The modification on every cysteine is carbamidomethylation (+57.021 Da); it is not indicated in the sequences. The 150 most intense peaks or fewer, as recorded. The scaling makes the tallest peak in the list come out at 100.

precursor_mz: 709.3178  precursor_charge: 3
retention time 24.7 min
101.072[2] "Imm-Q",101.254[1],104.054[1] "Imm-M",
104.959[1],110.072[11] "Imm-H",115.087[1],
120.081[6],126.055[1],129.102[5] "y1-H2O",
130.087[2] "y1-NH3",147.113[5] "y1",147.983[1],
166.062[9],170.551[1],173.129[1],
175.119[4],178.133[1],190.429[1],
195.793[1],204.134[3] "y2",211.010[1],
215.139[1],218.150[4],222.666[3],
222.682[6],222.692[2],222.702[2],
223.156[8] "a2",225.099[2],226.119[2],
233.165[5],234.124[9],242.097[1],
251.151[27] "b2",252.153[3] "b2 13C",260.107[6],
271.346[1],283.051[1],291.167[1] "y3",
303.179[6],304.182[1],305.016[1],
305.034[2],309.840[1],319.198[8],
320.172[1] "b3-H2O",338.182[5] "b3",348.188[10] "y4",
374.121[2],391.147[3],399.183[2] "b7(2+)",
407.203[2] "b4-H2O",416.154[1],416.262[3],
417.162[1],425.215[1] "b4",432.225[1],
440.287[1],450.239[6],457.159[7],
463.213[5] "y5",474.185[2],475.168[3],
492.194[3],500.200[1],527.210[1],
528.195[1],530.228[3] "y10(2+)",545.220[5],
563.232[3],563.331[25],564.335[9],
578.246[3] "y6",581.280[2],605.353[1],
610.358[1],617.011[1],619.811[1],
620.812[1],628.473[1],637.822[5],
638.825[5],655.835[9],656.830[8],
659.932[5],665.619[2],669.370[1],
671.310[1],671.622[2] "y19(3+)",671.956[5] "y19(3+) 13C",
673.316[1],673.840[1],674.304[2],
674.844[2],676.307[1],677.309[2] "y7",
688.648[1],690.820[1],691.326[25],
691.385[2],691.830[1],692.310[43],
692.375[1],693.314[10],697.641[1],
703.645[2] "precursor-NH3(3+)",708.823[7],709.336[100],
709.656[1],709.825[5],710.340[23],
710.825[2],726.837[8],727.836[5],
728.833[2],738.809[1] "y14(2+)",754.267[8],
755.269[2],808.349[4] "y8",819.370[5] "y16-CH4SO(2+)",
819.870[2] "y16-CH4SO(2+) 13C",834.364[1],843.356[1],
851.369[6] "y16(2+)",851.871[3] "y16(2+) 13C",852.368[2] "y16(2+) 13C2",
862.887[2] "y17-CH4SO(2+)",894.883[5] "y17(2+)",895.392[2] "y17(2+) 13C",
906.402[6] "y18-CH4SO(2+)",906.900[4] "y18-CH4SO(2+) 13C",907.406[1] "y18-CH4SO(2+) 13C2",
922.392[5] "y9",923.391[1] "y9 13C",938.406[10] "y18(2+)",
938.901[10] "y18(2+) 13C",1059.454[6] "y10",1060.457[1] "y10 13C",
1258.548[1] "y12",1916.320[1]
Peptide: LHSSPQM[+15.9949]AAQHNMVDDGSGK
Confidence: 99%
Modified residues: oxidation on M7
Theoretical neutral mass: 2124.9317 Da
Precursor mass error: -0.1 ppm
Backbone bonds with an ion: 17 of 19
Observed mass: 2124.932 Da
Residues the ladder does not order: P5-Q6, A9-Q10

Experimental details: The sample material stems from Homo sapiens. Sample details: material: kidney tissue; method: LC-MS/MS, Q Exactive HF. Protease for the digest: trypsin. Tandem mass spectra were obtained by HCD.